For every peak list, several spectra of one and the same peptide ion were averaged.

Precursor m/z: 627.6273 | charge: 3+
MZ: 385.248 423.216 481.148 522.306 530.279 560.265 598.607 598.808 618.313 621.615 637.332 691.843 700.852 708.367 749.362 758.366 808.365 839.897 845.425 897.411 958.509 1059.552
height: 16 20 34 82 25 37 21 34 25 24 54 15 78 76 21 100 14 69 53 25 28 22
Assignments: 385.248 [y3 +LPR], 522.306 [y4 +H], 637.332 [y5 +N[+0.9840]], 708.367 [y6 +A], 845.425 [y7 +H], 423.216 [y7++], 958.509 [y8 +L], 1059.552 [y9 +T], 530.279 [y9++], 598.808 [y10++ +H], 700.852 [y12++ +FG], 758.366 [y13++ +D], 839.897 [y14++ +Y], 560.265 [y14+++], 897.411 [y15++ +D], 598.607 [y15+++], 481.148 [b4], 618.313 [y11-H2O++], 691.843 [y12-H2O++], 749.362 [y13-H2O++], 621.615 [parent-H2O+++]
Ranked matches:
1) SDYDFGHTLHAN[+0.9840]HLPR (99%)
Mods: deamidation on N12
Molecular formula: C83H117N25O26
Monoisotopic mass: 1879.8602 Da
Backbone bonds with an ion: 12 of 15
Order not shown by the fragments: F5-G6, L14-R16

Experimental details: This one is from Zea mays. Spectra were acquired by CID fragmentation.